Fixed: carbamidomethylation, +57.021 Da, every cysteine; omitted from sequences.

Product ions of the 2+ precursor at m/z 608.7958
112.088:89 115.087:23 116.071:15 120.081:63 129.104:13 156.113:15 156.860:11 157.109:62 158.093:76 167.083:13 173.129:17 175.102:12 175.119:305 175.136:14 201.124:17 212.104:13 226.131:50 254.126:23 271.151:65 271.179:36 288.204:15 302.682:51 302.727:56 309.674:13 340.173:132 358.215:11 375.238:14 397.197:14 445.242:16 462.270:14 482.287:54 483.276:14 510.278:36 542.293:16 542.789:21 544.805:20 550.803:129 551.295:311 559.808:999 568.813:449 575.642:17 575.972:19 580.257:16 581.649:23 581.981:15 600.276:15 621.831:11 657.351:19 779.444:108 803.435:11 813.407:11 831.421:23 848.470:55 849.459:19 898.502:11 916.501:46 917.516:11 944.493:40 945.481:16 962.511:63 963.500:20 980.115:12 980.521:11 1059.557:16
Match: RNS(ph)GIFSSLR 99%
Chemical formula: C48H82N17O18P
Theoretical neutral mass: 1215.5761 Da
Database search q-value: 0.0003
Source protein: Uncharacterized protein (NCU01910, Q7SH96)
Position in protein: 389-398
Organism: Neurospora crassa
Residues whose order the peaks leave open: R1-N2, G4-F6
Fragment matches:
112.088 89 imm R-NH3
115.087 23 ?
116.071 15 ?
120.081 63 imm F
129.104 13 ?
156.113 15 ?
156.860 11 ?
157.109 62 y1-H2O
158.093 76 y1-NH3
167.083 13 ?
173.129 17 internal-SL-CO
175.102 12 ?
175.119 305 y1
175.136 14 ?
201.124 17 internal-SL
212.104 13 ?
226.131 50 ?
254.126 23 b2-NH3
271.151 65 b2
271.179 36 y2-NH3
288.204 15 y2
302.682 51 ?
302.727 56 ?
309.674 13 ?
340.173 132 b3-H3PO4
358.215 11 y3-NH3
375.238 14 y3
397.197 14 b4-H3PO4
445.242 16 y4-NH3
462.270 14 y4
482.287 54 ?
483.276 14 ?
510.278 36 b5-H3PO4
542.293 16 ?
542.789 21 ?
544.805 20 ?
550.803 129 ?
551.295 311 ?
559.808 999 p-H3PO4++
568.813 449 ?
575.642 17 ?
575.972 19 ?
580.257 16 ?
581.649 23 ?
581.981 15 ?
600.276 15 p-NH3++
621.831 11 ?
657.351 19 b6-H3PO4
779.444 108 y7
803.435 11 ?
813.407 11 ?
831.421 23 b8-H3PO4
848.470 55 y8-H3PO4
849.459 19 ?
898.502 11 ?
916.501 46 ?
917.516 11 ?
944.493 40 b9-H3PO4
945.481 16 ?
962.511 63 y9-H3PO4
963.500 20 ?
980.115 12 ?
980.521 11 ?
1059.557 16 ?

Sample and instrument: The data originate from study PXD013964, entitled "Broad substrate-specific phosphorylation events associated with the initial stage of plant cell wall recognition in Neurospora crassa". The specimen is from Neurospora crassa. Digestion of the proteins employed trypsin. Measurements were performed with Q Exactive as the instrument.